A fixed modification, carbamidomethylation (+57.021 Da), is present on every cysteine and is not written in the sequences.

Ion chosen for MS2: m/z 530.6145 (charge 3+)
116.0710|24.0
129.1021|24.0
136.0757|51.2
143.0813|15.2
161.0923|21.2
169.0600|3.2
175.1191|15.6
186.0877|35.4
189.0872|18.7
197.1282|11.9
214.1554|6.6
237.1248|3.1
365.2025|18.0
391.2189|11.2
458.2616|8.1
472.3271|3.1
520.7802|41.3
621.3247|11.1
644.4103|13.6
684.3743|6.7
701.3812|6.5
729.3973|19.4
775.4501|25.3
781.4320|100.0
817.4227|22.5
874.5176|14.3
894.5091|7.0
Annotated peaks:
175.1191 y1 +R
684.3743 y6
781.4320 y7 +P
391.2189 y7 2+
894.5091 y8 +L
701.3812 y12 2+
189.0872 b2 +ST
161.0923 a2
186.0877 internal-GQ
458.2616 internal-TDKL
136.0757 Y immonium
Possible peptides:
1. STYTDKLPGQINPR, 90%
Mods: none
Formula: C69H112N20O23
Backbone bonds with an ion: 5 of 13
Organism: Pseudomonas putida
Observed mass: 1588.822 Da
Residues the ladder does not order: S1-T2, Y3-K6, G9-P13

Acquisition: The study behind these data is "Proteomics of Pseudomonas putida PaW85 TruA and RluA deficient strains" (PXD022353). Material from Pseudomonas putida KT2440 was analysed. Sample conditions: strain: PaW85 (KT2440 isogenic); material: whole cells; genotype: rluA deletion; medium: M9 glucose + casamino acids; time: mid-log phase. Proteolysis: trypsin. Instrument: LTQ Orbitrap XL.